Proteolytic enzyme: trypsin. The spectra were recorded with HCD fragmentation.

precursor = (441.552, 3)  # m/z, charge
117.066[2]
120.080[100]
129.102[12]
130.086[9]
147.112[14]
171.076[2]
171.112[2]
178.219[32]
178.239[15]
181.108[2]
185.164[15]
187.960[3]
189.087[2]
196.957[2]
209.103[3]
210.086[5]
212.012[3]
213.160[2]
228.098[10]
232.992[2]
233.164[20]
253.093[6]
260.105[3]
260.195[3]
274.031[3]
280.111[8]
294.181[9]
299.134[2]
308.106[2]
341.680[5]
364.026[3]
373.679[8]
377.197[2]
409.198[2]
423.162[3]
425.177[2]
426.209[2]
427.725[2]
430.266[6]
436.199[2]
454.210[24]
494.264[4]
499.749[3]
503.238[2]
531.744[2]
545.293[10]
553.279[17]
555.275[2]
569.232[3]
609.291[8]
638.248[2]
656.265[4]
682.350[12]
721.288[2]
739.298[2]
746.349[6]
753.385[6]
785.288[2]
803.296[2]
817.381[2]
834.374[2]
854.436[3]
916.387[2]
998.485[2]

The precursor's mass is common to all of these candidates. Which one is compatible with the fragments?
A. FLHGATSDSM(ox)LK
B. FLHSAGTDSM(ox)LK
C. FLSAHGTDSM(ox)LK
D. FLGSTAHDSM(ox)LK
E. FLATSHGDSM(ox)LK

Choose D, FLGSTAHDSM(ox)LK. Count the b and y ions that match: 5 for A, 5 for B, 5 for C, 10 for D and 5 for E.

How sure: almost certain, 99%
Assignments:
120.080	imm F
129.102	y1-H2O+
130.086	y1-NH3+
147.112	y1+
171.076	int. ST-H2O
171.112	int. LG
181.108	int. AH-CO
189.087	int. ST
209.103	int. AH
233.164	a2+
253.093	int. HD
260.195	y2+
341.680	y6-CH4SO++
373.679	y6++
377.197	y7-CH4SO++
409.198	y7++
425.177	int. TAHD
430.266	y4-CH4SO+
494.264	y4+
499.749	y10-CH4SO++
503.238	y9++
531.744	y10++
545.293	y5-CH4SO+
609.291	y5+
682.350	y6-CH4SO+
746.349	y6+
753.385	y7-CH4SO+
817.381	y7+
854.436	y8-CH4SO+
998.485	y10-CH4SO+